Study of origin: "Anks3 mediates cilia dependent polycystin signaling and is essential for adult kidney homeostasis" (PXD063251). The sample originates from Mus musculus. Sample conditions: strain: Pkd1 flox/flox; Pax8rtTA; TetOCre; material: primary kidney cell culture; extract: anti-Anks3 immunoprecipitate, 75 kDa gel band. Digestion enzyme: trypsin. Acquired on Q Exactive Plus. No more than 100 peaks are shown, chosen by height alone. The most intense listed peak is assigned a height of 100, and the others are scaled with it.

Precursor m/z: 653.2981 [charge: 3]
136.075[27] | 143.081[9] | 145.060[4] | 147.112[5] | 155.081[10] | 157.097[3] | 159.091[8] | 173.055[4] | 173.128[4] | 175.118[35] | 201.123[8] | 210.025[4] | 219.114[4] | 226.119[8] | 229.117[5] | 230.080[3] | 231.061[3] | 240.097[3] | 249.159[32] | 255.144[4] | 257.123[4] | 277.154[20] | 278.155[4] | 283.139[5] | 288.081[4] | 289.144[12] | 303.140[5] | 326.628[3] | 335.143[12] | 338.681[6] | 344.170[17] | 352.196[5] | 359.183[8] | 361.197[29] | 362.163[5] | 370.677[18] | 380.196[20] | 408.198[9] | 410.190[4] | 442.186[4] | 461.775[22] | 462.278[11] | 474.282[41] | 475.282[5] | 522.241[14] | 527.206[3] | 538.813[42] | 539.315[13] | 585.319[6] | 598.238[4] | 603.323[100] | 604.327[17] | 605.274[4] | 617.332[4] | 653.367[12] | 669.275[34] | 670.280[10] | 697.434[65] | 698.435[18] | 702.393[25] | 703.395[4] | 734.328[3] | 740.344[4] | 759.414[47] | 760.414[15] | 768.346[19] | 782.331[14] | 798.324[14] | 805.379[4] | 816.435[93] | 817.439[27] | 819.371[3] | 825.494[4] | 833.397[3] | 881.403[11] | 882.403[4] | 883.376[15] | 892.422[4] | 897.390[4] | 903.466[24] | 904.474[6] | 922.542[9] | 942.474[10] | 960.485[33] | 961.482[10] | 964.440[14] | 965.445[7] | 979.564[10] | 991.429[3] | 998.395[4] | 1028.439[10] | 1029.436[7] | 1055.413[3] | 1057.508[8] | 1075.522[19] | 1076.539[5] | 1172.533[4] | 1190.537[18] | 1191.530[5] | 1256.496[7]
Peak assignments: b2 (143.081), GS internal (145.060), GV internal (157.097), imm. W (159.091), DG internal (173.055), y1 (175.118), VE-CO internal (201.123), VE internal (229.117), DD internal (231.061), DDG internal (288.081), b6-NH3^2 (326.628), b6^2 (335.143), y2-NH3 (344.170), y2 (361.197), b4 (408.198), b8^2 (442.186), y3 (474.282), y3 13C (475.282), b5 (522.241), QHNM[Oxidation] internal (527.206), y4-H2O (585.319), y4 (603.323), y4 13C (604.327), b6-CH4SO (605.274), b6 (669.275), b6 13C (670.280), y5 (702.393), y5 13C (703.395), a7 (740.344), y6 (759.414), y6 13C (760.414), b7 (768.346), y7 (816.435), y7 13C (817.439), b8-CH4SO (819.371), b8 (883.376), y8 (903.466), y8 13C (904.474), y9-H2O (942.474), y9 (960.485), y9 13C (961.482), b9 (998.395), b10 (1055.413), y10-H2O (1057.508), y10 (1075.522), y11-H2O (1172.533), y11 (1190.537), b13 (1256.496)
Putative peptide: AAQHNM[Oxidation]VDDGSGGVEIWR [0.99]
Chemical formula: C81H124N26O29S; Theoretical neutral mass: 1956.8748 Da; Precursor error: -1.2 ppm; Bonds covered: 15 of 17; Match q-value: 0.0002; From protein: Scinderin (Scin, Q60604); Protein's organism: Mus musculus; Residues whose order the peaks leave open: Q3-H4